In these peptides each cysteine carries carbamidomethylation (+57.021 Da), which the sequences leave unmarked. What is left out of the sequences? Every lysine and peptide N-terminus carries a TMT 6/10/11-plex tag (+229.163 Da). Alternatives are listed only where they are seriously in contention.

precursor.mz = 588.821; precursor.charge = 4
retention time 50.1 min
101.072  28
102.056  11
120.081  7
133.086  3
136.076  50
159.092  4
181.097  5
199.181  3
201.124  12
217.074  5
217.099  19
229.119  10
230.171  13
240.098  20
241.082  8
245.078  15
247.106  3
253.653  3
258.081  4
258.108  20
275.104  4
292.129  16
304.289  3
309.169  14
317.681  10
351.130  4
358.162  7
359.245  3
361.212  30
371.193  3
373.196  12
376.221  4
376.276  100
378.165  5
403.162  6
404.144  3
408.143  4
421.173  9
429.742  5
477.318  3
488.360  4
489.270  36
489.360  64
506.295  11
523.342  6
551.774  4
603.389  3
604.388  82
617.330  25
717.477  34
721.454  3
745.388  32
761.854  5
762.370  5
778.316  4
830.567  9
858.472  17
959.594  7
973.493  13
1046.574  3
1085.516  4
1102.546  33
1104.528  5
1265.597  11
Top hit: MQQQLDEYQELLDIK
Confidence: very high, 99%
Close rivals: nothing close
Formula: C98[13C]8H172N22[15N]2O33S
Monoisotopic mass: 2351.2448 Da
Intensity explained: 78%
Bond coverage: 13 of 14
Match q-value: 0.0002
Precursor neutral mass: 2351.255 Da
Order taken from the database: E10-L11
Assignments:
101.072  28 immonium Q
102.056  11 immonium E
120.081  7 none
133.086  3 none
136.076  50 immonium Y
159.092  4 none
181.097  5 none
199.181  3 none
201.124  12 int. LD-CO
217.074  5 none
217.099  19 none
229.119  10 int. LD
230.171  13 whole tag
240.098  20 int. QE-H2O
241.082  8 none
245.078  15 int. DE
247.106  3 none
253.653  3 none
258.081  4 none
258.108  20 int. QE
275.104  4 none
292.129  16 int. YQ
304.289  3 none
309.169  14 none
317.681  10 none
351.130  4 none
358.162  7 int. LDE
359.245  3 none
361.212  30 b1
371.193  3 int. QEL
373.196  12 none
376.221  4 none
376.276  100 y1
378.165  5 none
403.162  6 int. EYQ-H2O
404.144  3 none
408.143  4 int. DEY
421.173  9 int. EYQ
429.742  5 none
477.318  3 none
488.360  4 none
489.270  36 b2
489.360  64 y2
506.295  11 none
523.342  6 none
551.774  4 none
603.389  3 none
604.388  82 y3
617.330  25 b3
717.477  34 y4
721.454  3 none
745.388  32 b4
761.854  5 none
762.370  5 none
778.316  4 none
830.567  9 none
858.472  17 b5
959.594  7 y6
973.493  13 b6
1046.574  3 none
1085.516  4 b7-NH3
1102.546  33 b7
1104.528  5 none
1265.597  11 b8

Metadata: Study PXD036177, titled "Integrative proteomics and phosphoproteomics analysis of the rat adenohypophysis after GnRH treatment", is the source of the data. Organism: Rattus norvegicus. Experimental condition: material: adenohypophysis; multiplexed conditions: negative control and GnRH (gonadorelin) treated. The proteins were cleaved with trypsin. For these measurements the instrument was Q Exactive HF and fragmentation was done by HCD.